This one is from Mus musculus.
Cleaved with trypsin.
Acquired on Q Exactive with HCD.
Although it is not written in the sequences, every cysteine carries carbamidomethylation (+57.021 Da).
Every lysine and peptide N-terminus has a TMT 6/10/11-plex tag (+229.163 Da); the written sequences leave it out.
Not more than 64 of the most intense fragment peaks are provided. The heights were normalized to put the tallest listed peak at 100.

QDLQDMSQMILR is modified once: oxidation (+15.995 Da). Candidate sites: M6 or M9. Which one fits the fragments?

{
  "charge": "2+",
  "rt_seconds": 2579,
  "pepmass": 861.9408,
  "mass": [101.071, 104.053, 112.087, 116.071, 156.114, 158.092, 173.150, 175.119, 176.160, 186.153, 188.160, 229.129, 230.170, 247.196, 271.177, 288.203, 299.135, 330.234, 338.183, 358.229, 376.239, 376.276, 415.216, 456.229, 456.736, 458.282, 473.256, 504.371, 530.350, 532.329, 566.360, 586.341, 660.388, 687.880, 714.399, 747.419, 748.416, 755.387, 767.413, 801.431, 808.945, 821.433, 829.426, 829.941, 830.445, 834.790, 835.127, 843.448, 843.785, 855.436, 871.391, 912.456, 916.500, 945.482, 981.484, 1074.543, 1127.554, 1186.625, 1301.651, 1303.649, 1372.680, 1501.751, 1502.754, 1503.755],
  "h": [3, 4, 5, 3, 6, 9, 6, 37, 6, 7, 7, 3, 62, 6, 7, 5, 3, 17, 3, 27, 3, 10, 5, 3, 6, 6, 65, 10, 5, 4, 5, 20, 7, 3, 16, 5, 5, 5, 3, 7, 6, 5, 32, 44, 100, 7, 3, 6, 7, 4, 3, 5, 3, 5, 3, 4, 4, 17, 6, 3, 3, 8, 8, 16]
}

Judged by y4 at 532.329, y5 at 660.388 and y6 at 747.419, the fit is to M6 and not to M9. The modified residue is M6: QDLQDM[Oxidation]SQMILR.

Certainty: 99%
Labelled peaks:
- 473.256: b2
- 230.170: whole tag
- 829.941: precursor-CH4SO++
- 175.119: y1
- 829.426: b5
- 358.229: b1
- 586.341: b3
- 1186.625: y10-CH4SO
- 330.234: a1
- 714.399: b4
- 158.092: y1-NH3
- 271.177: y2-NH3
- 660.388: y5
- 801.431: a5
- 1301.651: y11-CH4SO
- 945.482: y8-CH4SO
- 288.203: y2
- 747.419: y6
- 112.087: R-NH3 immonium
- 1127.554: b8-CH4SO
- 104.053: M immonium
- 532.329: y4
- 101.071: Q immonium
- 456.229: b2-NH3